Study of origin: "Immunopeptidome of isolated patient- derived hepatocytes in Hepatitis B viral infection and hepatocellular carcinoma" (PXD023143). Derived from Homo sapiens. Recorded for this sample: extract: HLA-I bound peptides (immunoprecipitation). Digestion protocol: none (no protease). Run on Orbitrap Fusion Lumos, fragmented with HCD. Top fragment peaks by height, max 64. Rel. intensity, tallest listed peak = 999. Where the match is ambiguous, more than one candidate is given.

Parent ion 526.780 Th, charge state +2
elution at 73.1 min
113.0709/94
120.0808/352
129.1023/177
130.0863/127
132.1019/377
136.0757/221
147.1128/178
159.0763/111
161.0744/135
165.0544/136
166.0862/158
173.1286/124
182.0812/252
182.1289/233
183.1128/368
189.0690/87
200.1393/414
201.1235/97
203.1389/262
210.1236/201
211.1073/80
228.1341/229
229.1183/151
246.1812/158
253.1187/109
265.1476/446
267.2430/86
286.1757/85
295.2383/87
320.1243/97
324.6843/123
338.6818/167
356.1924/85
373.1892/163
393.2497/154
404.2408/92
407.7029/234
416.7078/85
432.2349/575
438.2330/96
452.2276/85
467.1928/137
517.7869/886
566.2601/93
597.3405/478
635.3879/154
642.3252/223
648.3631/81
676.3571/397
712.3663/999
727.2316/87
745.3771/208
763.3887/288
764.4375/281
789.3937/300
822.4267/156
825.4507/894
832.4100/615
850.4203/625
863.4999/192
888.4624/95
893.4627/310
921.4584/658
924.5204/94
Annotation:
ion	m/z
imm. F	120.0808
y1+	132.1019
y2+	203.1389
b4++	265.1476
b5++	338.6818
b6-H2O++	373.1892
a3+	404.2408
b7-H2O++	416.7078
b3+	432.2349
b8-H2O++	452.2276
a5+	648.3631
b5+	676.3571
b6-H2O+	745.3771
b6+	763.3887
a7+	822.4267
b7-H2O+	832.4100
b7+	850.4203
a8+	893.4627
b8+	921.4584
Proposed peptide: RQFPFSSAL
Confidence: confident
Modified residues: none; Theoretical neutral mass: 1051.5451 Da; Bond coverage: 6 of 8; Measured neutral mass: 1051.545 Da
Probable co-eluting peptide: QVIDGFFVK, charge 2, m/z 526.79; its peaks: y1+ 147.1128, b2+ 228.1341, y2+ 246.1812, y3+ 393.2497, y5+ 597.3405, y6+ 712.3663, y7+ 825.4507, y8+ 924.5204